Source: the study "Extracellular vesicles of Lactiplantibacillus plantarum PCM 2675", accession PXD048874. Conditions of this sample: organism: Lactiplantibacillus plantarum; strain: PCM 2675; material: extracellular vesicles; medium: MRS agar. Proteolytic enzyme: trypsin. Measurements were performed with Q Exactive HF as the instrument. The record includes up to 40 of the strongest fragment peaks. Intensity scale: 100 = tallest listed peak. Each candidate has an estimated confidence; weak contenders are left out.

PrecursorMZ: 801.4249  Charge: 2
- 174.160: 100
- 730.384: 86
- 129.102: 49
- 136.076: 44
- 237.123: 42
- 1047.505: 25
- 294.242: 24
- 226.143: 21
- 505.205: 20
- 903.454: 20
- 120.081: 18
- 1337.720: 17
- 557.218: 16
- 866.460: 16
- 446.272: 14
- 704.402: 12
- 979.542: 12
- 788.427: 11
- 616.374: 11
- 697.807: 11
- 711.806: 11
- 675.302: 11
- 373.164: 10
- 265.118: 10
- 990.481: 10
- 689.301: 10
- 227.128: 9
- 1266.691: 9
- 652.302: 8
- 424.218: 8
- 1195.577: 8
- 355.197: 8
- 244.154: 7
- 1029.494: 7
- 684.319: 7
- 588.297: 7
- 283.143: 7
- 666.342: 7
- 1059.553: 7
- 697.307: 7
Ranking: {"TYASSLISIIEYNK": 0.90}
Theoretical neutral mass: 1600.8348 Da
Precursor error: +0.3 ppm
Share of listed intensity explained: 29%
Backbone bonds with an ion: 6 of 13
Cleavage: one end was not made by the enzyme
Order not fixed by the main ion series: T1-Y2, S4-L6, S8-I9, I10-E11, Y12-K14
Labelled peaks:
129.102  y1-H2O
136.076  Imm-Y
237.123  a2
265.118  b2
424.218  y3
666.342  y5
866.460  y7
979.542  y8
1266.691  y11
1337.720  y12